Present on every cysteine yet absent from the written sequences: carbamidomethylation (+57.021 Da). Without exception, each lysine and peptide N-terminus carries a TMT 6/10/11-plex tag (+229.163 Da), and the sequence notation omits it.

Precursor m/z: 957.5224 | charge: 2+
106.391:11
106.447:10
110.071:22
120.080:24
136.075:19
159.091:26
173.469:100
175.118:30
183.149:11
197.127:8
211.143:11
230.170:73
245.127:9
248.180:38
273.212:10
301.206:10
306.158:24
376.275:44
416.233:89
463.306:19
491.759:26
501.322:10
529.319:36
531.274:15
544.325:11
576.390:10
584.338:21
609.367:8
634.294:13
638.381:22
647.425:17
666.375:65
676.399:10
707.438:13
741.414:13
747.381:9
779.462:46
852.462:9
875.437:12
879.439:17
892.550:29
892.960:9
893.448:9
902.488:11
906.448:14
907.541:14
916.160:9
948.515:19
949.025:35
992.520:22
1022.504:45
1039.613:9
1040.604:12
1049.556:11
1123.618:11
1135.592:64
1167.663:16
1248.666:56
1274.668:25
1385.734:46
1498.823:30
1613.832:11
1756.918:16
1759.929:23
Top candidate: ADLHLLFQIAQEMR
Confidence: 0.99
Runners-up: none
Precursor error: -4.9 ppm; Explained intensity: 56%; Backbone bonds with an ion: 12 of 13; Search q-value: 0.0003; Source protein: Pyrimidine-specific carbamoyl phosphate synthase-aspartate carbamoyl transferase (CTHT_0032600, G0S583); Organism: Chaetomium thermophilum; Order taken from the database: Q11-E12
Interpreted peaks: immonium H = 110.071; immonium F = 120.080; y1 = 175.118; cleaved tag = 230.170; a1 = 273.212; b1 = 301.206; y2 = 306.158; b2 = 416.233; a3 = 501.322; b3 = 529.319; b8^2+ = 584.338; y5 = 634.294; a4 = 638.381; b4 = 666.375; b10^2+ = 676.399; y6 = 747.381; b5 = 779.462; y7 = 875.437; b6 = 892.550; precursor-18^2+ = 948.515; y8 = 1022.504; b7 = 1039.613; y9 = 1135.592; b8 = 1167.663; y10 = 1248.666; y11 = 1385.734; y12 = 1498.823; y13 = 1613.832

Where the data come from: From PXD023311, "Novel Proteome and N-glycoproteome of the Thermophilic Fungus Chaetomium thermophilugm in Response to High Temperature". Sample source (organism): Thermochaetoides thermophila. Conditions of this sample: strain: CGMCC 3.17990; material: mycelium; medium: CCM medium; time: 3 days growth; temperature: 30, 50 and 55 °C mixed in one TMT set; fraction: 18. Digestion was done with trypsin. Instrument and fragmentation method: Q Exactive Plus, HCD.